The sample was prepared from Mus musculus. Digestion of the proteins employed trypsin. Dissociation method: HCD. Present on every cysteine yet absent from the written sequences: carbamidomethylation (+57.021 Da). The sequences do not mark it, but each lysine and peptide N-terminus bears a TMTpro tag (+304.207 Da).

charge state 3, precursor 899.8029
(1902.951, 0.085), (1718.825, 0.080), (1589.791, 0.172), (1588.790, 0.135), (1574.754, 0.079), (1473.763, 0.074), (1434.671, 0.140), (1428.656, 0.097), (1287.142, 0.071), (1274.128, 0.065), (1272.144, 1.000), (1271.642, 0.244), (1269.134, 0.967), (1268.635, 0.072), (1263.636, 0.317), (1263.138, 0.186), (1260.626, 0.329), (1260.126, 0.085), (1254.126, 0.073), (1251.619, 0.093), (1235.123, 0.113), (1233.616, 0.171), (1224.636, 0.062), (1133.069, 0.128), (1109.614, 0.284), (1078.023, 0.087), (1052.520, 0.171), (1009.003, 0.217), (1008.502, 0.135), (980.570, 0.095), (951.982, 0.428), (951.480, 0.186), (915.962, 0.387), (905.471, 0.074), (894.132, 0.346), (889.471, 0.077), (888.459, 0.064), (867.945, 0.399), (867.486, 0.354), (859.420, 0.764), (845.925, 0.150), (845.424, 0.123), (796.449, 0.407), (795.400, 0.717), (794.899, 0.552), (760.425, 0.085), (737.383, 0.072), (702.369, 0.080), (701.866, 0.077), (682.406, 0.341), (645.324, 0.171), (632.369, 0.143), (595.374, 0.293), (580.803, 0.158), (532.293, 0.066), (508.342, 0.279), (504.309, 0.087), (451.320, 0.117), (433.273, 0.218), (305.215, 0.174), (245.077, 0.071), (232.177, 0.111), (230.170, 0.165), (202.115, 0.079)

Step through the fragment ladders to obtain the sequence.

The uncharged mass of the precursor at m/z 899.8029 (3+) is 2696.387 Da.

Starting from water plus a proton (19.018), the y series reads from the C-terminus:
y1 451.320: +432.302 = K(+304.21)
y2 508.342: +57.022 = G
y3 595.374: +87.032 = S
y4 682.406: +87.032 = S
y5 796.449: +114.043 = N
y6 867.486: +71.037 = A
y7 980.570: +113.084 = L/I
y8 1109.614: +129.044 = E
y9 1224.636: +115.022 = D
From the end of the y ladder to the whole peptide (MH+): 1472.76 = a gap, not read here

b series from the N-terminal end, starting value H+ (1.007):
b1 433.273: +432.266 = Q with the terminal +304.21
b2 504.309: +71.036 = A
b3 632.369: +128.060 = Q
b4 760.425: +128.056 = Q
b5 889.471: +129.046 = E
b? 1473.763: +584.292 = a gap, not read here
b? 1588.790: +115.027 = D

Together the steps give QAQQE<gap 584.292>DELANSSGK, with each open stretch written as its mass. Read L as L or I.

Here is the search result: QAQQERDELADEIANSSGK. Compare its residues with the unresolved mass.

584.292 = RDELA (calculated 584.292)
The whole peptide comes to 2696.386 Da, against 2696.387 measured.

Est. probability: 0.99
Interpreted peaks:
- 245.077: int DE
- 305.215: intact tag
- 433.273: b1+
- 451.320: y1+
- 504.309: b2+
- 508.342: y2+
- 580.803: b7++
- 595.374: y3+
- 632.369: b3+
- 645.324: b8++
- 682.406: y4+
- 701.866: b9++
- 702.369: b9++ iso1
- 737.383: b10++
- 760.425: b4+
- 794.899: b11++
- 795.400: b11++ iso1
- 796.449: y5+
- 859.420: b12++
- 867.486: y6+
- 889.471: b5+
- 894.132: prec-NH3+++
- 915.962: b13++
- 951.480: b14++
- 980.570: y7+
- 1008.502: b15++
- 1009.003: b15++ iso1
- 1109.614: y8+
- 1133.069: y18++
- 1224.636: y9+
- 1271.642: b8-H2O+
- 1473.763: b10+
- 1588.790: b11+
- 1589.791: b11+ iso1